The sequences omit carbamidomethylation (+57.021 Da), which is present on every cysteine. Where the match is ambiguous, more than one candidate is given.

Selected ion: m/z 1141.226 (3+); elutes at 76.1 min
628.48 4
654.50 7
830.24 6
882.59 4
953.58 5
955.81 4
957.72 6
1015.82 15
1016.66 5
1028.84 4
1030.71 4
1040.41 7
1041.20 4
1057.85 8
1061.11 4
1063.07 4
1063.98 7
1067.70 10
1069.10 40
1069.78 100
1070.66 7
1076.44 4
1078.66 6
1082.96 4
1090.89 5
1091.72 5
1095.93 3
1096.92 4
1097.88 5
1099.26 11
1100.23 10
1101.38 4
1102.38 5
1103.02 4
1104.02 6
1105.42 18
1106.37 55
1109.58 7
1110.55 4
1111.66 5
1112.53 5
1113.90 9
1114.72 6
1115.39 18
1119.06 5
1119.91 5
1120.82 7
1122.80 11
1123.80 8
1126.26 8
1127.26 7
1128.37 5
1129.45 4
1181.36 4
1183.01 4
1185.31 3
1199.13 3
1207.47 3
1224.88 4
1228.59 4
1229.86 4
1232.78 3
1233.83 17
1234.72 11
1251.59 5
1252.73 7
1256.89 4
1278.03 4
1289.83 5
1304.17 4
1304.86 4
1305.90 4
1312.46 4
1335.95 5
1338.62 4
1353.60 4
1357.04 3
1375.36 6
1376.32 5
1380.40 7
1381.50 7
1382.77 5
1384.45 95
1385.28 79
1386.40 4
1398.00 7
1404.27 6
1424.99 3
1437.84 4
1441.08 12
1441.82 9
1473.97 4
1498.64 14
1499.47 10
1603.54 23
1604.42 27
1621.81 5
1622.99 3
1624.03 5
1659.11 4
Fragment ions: y5 628.48; y29+++ 1069.78; y30-H2O+++ 1106.37; y25++ 1384.45; y26++ 1441.08; y27++ 1498.64; y29++ 1603.54
Best match: SQPIDIPGFPVCHLN(deam)SPGTTTEDSELPGWLR (outside chance); or SQPIDIPGFPVCHLNSPGTTTEDSELPGWLR with an M+1 precursor (outside chance)
The 1 Da shift has two readings: isotope or deamidation.
Measured neutral mass: 3420.656 Da

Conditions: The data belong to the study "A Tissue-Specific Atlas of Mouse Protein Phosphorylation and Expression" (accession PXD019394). The biological material was derived from Mus musculus. Experimental condition: run type: fraction series; material: brain; extract: whole proteome, in-gel tryptic digest; fraction: 4. Proteolytic enzyme: trypsin. MS instrument: LTQ Orbitrap | fragmentation: CID. Fragments were measured at unit resolution, so match them within 0.5 m/z.